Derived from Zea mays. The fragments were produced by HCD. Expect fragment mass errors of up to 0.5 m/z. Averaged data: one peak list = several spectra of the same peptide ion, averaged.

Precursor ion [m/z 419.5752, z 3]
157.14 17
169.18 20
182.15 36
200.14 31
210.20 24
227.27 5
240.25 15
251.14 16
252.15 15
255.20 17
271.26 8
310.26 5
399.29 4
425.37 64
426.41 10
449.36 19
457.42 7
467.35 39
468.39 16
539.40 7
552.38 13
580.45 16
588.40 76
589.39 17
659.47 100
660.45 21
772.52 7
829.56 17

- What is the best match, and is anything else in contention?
  QVLSGIAYLHR (confidence 99%)

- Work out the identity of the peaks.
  [(200.14, "a2"), (210.20, "b2-H2O"), (425.37, "y3"), (426.41, "y3 isotope"), (467.35, "b5-H2O"), (468.39, "b5-H2O isotope"), (580.45, "b6-H2O"), (588.40, "y4"), (589.39, "y4 isotope"), (659.47, "y5"), (660.45, "y5 isotope"), (772.52, "y6"), (829.56, "y7")]

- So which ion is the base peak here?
  At m/z 659.47: y5, corresponding to the last 5 residues (AYLHR), charge 1+.

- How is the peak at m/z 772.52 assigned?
  m/z 772.52 represents y6, namely the last 6 residues (IAYLHR), charge 1+.